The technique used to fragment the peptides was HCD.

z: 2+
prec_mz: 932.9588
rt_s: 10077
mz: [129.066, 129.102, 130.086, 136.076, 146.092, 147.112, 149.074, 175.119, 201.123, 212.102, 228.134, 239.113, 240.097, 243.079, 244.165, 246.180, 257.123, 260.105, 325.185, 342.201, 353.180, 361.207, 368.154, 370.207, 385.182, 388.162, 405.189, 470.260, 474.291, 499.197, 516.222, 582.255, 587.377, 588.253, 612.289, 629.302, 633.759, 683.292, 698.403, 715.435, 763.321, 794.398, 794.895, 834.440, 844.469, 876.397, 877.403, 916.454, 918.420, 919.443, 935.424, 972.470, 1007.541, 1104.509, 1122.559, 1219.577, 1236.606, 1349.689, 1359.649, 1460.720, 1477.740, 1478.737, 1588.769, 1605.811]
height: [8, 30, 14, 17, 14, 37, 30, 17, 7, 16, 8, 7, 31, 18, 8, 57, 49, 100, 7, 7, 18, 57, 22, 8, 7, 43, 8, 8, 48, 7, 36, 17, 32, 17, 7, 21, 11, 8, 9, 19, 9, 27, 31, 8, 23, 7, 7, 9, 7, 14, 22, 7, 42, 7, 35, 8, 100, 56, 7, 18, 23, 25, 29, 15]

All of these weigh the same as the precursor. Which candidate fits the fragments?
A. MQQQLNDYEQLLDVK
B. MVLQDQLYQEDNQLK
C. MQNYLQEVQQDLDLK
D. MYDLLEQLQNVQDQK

A - MQQQLNDYEQLLDVK. Match counts for b and y ions: 17 for A, 1 for B, 3 for C and 1 for D.

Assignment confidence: 99%
Ion assignments: 147.112 y1 | 246.180 y2 | 361.207 y3 | 474.291 y4 | 587.377 y5 | 715.435 y6 | 844.469 y7 | 1007.541 y8 | 1122.559 y9 | 1236.606 y10 | 1349.689 y11 | 1477.740 y12 | 1605.811 y13 | 260.105 b2 | 388.162 b3 | 516.222 b4 | 629.302 b5 | 129.102 y1-H2O | 130.086 y1-NH3 | 698.403 y6-NH3 | 1219.577 y10-NH3 | 1460.720 y12-NH3 | 1588.769 y13-NH3 | 794.398 y13-H2O^2 | 794.895 y13-NH3^2 | 243.079 b2-NH3 | 499.197 b4-NH3 | 612.289 b5-NH3 | 228.134 int LN | 257.123 int QQ | 342.201 int LLD | 370.207 int QQL | 385.182 int QQQ | 470.260 int QLLD | 136.076 immonium Y | 1478.737 y12 isotope